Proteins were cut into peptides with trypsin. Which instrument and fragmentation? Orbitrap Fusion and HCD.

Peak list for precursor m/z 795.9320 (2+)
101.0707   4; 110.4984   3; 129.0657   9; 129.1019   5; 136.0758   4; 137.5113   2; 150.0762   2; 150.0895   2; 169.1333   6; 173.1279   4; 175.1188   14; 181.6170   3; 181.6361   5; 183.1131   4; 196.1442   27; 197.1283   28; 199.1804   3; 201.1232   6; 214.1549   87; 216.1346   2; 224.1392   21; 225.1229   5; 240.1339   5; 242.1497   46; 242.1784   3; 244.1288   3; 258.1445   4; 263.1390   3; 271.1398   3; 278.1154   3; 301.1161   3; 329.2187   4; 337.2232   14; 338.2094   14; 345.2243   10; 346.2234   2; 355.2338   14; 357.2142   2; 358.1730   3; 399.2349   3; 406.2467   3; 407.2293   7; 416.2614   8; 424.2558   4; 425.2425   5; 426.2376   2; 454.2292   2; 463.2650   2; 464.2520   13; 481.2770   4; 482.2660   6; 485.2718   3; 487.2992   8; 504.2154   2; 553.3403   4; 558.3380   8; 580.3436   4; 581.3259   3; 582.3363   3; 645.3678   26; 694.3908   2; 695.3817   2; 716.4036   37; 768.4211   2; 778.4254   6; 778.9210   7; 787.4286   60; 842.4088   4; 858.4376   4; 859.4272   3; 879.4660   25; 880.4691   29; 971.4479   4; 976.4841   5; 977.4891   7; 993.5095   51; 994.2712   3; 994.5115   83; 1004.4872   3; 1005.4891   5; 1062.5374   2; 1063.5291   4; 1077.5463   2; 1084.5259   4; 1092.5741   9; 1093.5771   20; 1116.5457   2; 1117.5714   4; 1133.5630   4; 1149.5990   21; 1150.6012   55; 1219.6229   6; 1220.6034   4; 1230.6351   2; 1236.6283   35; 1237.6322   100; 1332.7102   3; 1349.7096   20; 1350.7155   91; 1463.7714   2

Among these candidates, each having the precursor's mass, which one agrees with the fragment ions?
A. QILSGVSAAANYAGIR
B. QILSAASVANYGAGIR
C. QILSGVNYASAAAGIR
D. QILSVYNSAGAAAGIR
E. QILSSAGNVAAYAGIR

C, i.e. QILSGVNYASAAAGIR. Count the b and y ions that match: 10 for A, 8 for B, 15 for C, 10 for D and 8 for E.

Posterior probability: 0.99
Labelled peaks: 101.0707 is a1, 129.0657 is internal AG, 136.0758 is immonium Y, 173.1279 is internal LS-CO, 175.1188 is y1, 183.1131 is internal LS-H2O, 201.1232 is internal LS, 214.1549 is a2, 224.1392 is b2-H2O, 225.1229 is b2-NH3, 240.1339 is internal LSG-H2O, 242.1497 is b2, 244.1288 is internal SGV, 258.1445 is internal LSG, 271.1398 is internal GVN, 278.1154 is internal NY, 337.2232 is b3-H2O, 338.2094 is b3-NH3, 345.2243 is y3, 355.2338 is b3, 357.2142 is internal LSGV, 358.1730 is internal SGVN, 399.2349 is y4-NH3, 416.2614 is y4, 424.2558 is b4-H2O, 425.2425 is b4-NH3, 481.2770 is b5-H2O, 487.2992 is y5, 558.3380 is y6, 580.3436 is b6-H2O, 581.3259 is b6-NH3, 645.3678 is y7, 694.3908 is b7-H2O, 716.4036 is y8, 858.4376 is b8-NH3, 879.4660 is y9, 976.4841 is y10-NH3, 993.5095 is y10, 1092.5741 is y11, 1149.5990 is y12, 1236.6283 is y13, 1349.7096 is y14